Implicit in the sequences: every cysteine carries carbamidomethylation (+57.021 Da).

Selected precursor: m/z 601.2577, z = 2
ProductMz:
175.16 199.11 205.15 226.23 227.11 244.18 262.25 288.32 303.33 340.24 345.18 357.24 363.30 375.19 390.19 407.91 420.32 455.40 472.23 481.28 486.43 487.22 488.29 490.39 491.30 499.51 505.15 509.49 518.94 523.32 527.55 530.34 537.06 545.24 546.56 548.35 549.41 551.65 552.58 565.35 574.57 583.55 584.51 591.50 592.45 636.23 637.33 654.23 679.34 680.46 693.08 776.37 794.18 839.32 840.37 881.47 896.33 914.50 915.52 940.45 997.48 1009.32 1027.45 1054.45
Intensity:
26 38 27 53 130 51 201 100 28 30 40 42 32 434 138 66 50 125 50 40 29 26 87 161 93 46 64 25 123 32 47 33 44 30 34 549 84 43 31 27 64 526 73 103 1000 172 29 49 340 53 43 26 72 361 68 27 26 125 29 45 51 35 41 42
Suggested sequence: FGGTCMGTSQR
Estimated confidence: 99%
Modified residues: only the fixed ones
Precursor error: -0.6 ppm
Intensity explained: 60%
Bonds covered: 10 of 10
Measured neutral mass: 1200.501 Da
Fragment assignments: 175.16: y1; 303.33: y2; 390.19: y3; 491.30: y4; 548.35: y5; 679.34: y6; 340.24: y6^2; 839.32: y7; 420.32: y7^2; 940.45: y8; 997.48: y9; 1054.45: y10; 205.15: b2; 262.25: b3; 363.30: b4; 523.32: b5; 654.23: b6; 1027.45: b10; 530.34: y5-18; 490.39: y9-18^2; 518.94: y10-18^2; 244.18: b3-18; 345.18: b4-18; 505.15: b5-18; 636.23: b6-18; 1009.32: b10-18; 592.45: parent-18^2; 549.41: y5 isotope; 637.33: b6-18 isotope; 680.46: y6 isotope; 840.37: y7 isotope

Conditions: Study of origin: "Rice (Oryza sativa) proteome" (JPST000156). Sample source (organism): Oryza sativa. Experimental condition: material: undifferentiated cultured cells; extract: tryptic digest. Proteolytic enzyme: trypsin. What were the spectra measured on? LTQ Orbitrap. MS2 resolution: low (0.5 m/z tolerance).